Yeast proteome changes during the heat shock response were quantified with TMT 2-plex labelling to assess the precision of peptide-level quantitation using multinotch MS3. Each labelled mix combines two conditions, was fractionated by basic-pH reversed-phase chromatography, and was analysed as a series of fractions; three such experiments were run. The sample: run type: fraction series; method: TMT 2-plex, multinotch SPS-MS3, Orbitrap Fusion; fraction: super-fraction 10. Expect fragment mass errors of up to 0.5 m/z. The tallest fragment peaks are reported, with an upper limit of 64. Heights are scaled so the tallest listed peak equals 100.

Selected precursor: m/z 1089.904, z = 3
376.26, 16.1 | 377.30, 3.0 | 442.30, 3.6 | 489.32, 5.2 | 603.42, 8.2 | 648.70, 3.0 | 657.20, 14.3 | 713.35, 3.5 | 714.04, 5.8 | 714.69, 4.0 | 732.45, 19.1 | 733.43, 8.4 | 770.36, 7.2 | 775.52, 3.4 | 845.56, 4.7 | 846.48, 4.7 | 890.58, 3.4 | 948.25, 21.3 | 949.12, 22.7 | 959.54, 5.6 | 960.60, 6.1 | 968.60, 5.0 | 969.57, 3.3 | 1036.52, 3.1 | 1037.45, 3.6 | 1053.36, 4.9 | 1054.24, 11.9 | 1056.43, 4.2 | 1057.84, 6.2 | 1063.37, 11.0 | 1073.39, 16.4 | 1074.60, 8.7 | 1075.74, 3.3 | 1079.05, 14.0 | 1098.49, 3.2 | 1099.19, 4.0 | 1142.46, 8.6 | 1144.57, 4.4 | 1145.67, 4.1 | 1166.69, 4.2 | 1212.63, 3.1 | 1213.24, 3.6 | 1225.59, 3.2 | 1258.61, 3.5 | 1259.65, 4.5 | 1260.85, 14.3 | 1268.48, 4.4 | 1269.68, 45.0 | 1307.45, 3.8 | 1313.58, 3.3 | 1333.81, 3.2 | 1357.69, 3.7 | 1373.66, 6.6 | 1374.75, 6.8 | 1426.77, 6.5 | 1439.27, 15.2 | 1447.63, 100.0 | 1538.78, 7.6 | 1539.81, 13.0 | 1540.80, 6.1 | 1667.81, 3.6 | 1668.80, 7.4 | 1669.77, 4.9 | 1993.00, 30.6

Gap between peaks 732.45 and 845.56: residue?
Difference 113.11, in line with leucine or isoleucine (L/I) (residue mass 113.08).

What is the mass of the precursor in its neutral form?
Neutral mass = 3 × (m/z − 1.00728) = 3266.690 Da.

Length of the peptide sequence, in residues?
The peptide has 24 residues.

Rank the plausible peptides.
(+229.16)-LVAFDNFEM(+15.99)LIENLDNANNIENLK(+229.16) (prob. 0.99)

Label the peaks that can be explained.
376.26 (y1); 377.30 (y1 iso1); 442.30 (b2); 489.32 (y2); 603.42 (y3); 732.45 (y4); 733.43 (y4 iso1); 775.52 (b5); 845.56 (y5); 948.25 (b14(2+)); 959.54 (y6); 1036.52 (b7); 1144.57 (y8); 1258.61 (y9); 1259.65 (b20-H2O(2+)); 1373.66 (y10); 1374.75 (y10 iso1); 1538.78 (b11); 1667.81 (b12); 1993.00 (b15-NH3)